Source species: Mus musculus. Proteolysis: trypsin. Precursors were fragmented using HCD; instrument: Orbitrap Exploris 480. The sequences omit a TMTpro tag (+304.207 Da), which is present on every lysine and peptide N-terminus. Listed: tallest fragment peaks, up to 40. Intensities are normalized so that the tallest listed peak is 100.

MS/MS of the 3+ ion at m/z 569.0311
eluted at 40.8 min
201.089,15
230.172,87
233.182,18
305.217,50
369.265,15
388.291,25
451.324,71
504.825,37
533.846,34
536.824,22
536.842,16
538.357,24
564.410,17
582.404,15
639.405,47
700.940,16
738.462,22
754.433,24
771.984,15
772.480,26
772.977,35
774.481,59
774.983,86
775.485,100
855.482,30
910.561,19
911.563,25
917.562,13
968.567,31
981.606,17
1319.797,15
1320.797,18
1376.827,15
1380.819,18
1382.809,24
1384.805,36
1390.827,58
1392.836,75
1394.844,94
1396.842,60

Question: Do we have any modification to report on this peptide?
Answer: Modifications to report: none.

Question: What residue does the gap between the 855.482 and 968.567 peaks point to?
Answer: The gap comes to 113.085. The residue that fits is leucine or isoleucine (L/I), residue mass 113.084.

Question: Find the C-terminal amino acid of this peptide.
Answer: Lysine, symbol K.

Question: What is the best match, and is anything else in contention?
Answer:
1. KLTDTSK (0.99)

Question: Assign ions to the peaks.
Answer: 451.324 y1; 538.357 y2; 639.405 y3; 754.433 y4; 855.482 y5; 968.567 y6; 369.265 b1²⁺; 533.846 b4²⁺; 305.217 whole tag

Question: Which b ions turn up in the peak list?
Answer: b1 and b4.